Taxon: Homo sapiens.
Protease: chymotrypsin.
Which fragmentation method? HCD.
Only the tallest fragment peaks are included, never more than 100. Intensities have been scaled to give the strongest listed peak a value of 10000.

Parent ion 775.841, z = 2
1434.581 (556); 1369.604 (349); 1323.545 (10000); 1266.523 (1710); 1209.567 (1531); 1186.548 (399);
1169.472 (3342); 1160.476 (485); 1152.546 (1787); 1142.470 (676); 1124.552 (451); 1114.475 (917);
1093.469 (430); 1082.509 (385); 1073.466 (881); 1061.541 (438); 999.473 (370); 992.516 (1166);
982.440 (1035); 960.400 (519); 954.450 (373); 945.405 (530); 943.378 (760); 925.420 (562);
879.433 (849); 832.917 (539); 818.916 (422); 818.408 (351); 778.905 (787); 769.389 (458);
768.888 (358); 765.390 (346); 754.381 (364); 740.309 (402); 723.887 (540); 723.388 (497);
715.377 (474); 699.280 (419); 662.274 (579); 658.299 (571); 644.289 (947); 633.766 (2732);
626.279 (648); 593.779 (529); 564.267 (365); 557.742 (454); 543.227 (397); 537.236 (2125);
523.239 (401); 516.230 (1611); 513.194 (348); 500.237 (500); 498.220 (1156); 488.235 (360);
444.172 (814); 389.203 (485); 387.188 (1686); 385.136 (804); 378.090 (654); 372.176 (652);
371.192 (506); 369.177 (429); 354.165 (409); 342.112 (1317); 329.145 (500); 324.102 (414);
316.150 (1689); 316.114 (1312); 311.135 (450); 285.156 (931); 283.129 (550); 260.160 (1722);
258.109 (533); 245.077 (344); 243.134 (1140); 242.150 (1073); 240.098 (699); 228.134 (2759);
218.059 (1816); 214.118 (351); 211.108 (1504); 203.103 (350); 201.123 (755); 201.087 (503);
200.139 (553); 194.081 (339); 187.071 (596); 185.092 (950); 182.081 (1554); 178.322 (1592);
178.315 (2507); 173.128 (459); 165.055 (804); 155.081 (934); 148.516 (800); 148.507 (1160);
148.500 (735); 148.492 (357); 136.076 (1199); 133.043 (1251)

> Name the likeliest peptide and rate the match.
VQGPPERDLC(cam)GC(cam)Y, 0.99

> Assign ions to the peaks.
133.043 -> imm(C(cam)), 136.076 -> imm(Y), 182.081 -> y1, 200.139 -> a2, 211.108 -> b2-NH3, 228.134 -> b2, 285.156 -> b3, 324.102 -> y2-H2O, 342.112 -> y2, 378.090 -> internal C(cam)GC(cam), 633.766 -> y10++, 662.274 -> y11++, 879.433 -> b8, 943.378 -> y7, 992.516 -> b9, 1124.552 -> a10, 1152.546 -> b10, 1169.472 -> y9, 1209.567 -> b11, 1266.523 -> y10, 1323.545 -> y11, 1369.604 -> b12, 1434.581 -> y12-NH3

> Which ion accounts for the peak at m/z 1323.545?
The signal at m/z 1323.545 corresponds to y11, namely the last 11 residues (GPPERDLCGCY), charge 1+.

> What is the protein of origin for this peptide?
Immunoglobulin heavy constant alpha 1 (IGHA1, P01876), residues 171 to 183; it is shared, with other genes numbering 1.

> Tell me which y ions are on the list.
y1, y2, y7, y9, y10 and y11.

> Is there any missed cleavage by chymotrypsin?
Missed sites: 1, after L9.